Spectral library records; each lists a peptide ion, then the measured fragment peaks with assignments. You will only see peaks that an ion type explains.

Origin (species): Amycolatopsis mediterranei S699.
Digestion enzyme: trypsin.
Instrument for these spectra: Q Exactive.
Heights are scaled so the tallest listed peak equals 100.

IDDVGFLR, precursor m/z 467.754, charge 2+
{72.081, 32} [Imm-V]
{86.097, 100} [Imm-L/I]
{120.081, 8} [Imm-F]
{175.119, 20} [y1]
{201.123, 10} [a2]
{229.118, 8} [b2]
{288.203, 4} [y2]
{344.144, 6} [b3]
{435.270, 13} [y3]
{492.292, 11} [y4]
{591.359, 6} [y5]
{706.381, 5} [y6]
{821.412, 2} [y7]
Assignment confidence: confident

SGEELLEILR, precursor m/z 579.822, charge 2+
{86.097, 99} [Imm-L/I]
{102.055, 38} [Imm-E]
{117.066, 11} [a2]
{145.061, 14} [b2]
{175.119, 17} [y1]
{187.071, 35} [int(GE)]
{274.103, 21} [b3]
{401.285, 18} [y3]
{403.146, 18} [b4]
{530.330, 66} [y4]
{643.412, 100} [y5]
{756.500, 70} [y6]
{885.549, 32} [y7]
Assignment confidence: confident

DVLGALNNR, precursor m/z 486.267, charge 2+
{72.081, 22} [Imm-V]
{86.097, 100} [Imm-L/I]
{88.040, 3} [a1]
{143.117, 9} [int(LG-CO)]
{158.092, 3} [y1-NH3]
{171.112, 9} [int(LG)]
{175.119, 16} [y1]
{187.107, 71} [a2]
{215.102, 39} [b2]
{242.149, 4} [int(LGA)]
{403.202, 9} [y3]
{516.288, 15} [y4]
{587.324, 15} [y5]
{627.326, 4} [y6-NH3]
{644.346, 80} [y6]
{757.431, 37} [y7]
Assignment confidence: confident

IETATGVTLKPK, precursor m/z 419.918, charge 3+
{102.055, 19} [Imm-E]
{129.102, 100} [y1-H2O]
{145.097, 68} [int(TA-CO)]
{147.112, 12} [y1]
{173.092, 50} [int(TA)]
{215.139, 76} [a2]
{226.154, 19} [y2-H2O]
{242.186, 12} [int(LK)]
{243.133, 34} [b2]
{244.165, 71} [y2]
{258.143, 14} [int(TGV)]
{293.700, 9} [y5++]
{343.234, 14} [y6++]
{371.231, 9} [int(GVTL)]
{372.261, 26} [y3]
{422.271, 10} [y8++]
{485.345, 18} [y4]
{586.394, 66} [y5]
{685.457, 12} [y6]
{742.481, 34} [y7]
{843.529, 32} [y8]
{914.571, 9} [y9]
Assignment confidence: confident